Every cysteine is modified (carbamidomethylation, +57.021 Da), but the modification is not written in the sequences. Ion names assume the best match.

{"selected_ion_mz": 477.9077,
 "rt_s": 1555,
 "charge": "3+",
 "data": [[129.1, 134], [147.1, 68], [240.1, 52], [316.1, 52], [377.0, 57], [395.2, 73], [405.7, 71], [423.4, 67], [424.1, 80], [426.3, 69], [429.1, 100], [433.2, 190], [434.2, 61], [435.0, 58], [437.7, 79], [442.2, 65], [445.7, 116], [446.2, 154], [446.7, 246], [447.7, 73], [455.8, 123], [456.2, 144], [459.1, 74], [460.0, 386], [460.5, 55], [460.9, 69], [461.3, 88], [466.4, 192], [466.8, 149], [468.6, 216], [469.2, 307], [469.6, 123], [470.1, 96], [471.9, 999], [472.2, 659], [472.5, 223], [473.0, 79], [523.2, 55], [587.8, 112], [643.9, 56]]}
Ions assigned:
147.1  y1 +K
523.2  y8^2
587.8  y9^2 +E
129.1  y1-18
240.1  b2-18
471.9  precursor-18^3
Candidate: EQEKEQQKQEK [0.95]
Modifications: none | Calculated monoisotopic mass: 1430.7001 Da | Mass error: +0.8 ppm | Explained intensity: 23% | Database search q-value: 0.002 | Protein match: TBC1 domain family member 10B (Tbc1d10b, Q8BHL3) | Protein positions: 745-755 | Taxon: Mus musculus | Order not shown by the fragments: E1-Q2, K4-E10

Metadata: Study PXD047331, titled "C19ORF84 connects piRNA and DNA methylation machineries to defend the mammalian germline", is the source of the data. Species of origin: Mus musculus. Digestion was done with trypsin. The instrument was Orbitrap Fusion Lumos, and the fragmentation method was HCD. The fragment scans are low resolution (about ±0.5 m/z).